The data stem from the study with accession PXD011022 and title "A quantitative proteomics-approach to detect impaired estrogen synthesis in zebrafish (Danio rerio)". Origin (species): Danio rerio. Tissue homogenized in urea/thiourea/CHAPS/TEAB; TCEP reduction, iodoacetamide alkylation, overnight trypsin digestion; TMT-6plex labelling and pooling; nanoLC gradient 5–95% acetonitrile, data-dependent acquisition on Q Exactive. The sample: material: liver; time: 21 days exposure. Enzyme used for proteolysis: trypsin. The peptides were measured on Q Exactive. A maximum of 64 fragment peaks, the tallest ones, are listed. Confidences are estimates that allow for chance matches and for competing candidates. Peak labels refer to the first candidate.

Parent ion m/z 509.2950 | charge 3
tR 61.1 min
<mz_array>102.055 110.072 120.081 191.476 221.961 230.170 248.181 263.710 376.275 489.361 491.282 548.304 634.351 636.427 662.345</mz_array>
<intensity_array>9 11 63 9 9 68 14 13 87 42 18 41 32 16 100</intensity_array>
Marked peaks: 102.055 -> imm. E, 120.081 -> imm. F, 230.170 -> cleaved tag, 376.275 -> y1, 489.361 -> y2, 491.282 -> b3, 548.304 -> b4, 634.351 -> a5, 636.427 -> y3, 662.345 -> b5
Best match: (tmt)-FGGGNVEFLK(tmt)
Match confidence: 0.99
Modified residues: a TMT 6/10/11-plex tag on the N-terminus and a TMT 6/10/11-plex tag on K10; Chemical formula: C66[13C]8H114N14[15N]2O18; Theoretical neutral mass: 1524.8706 Da; From protein: Trifunctional enzyme subunit alpha, mitochondrial (hadhab, A3KMH5); Residues: 611-620; Taxon: Danio rerio; Order not fixed by the main ion series: F1-G3, V6-E7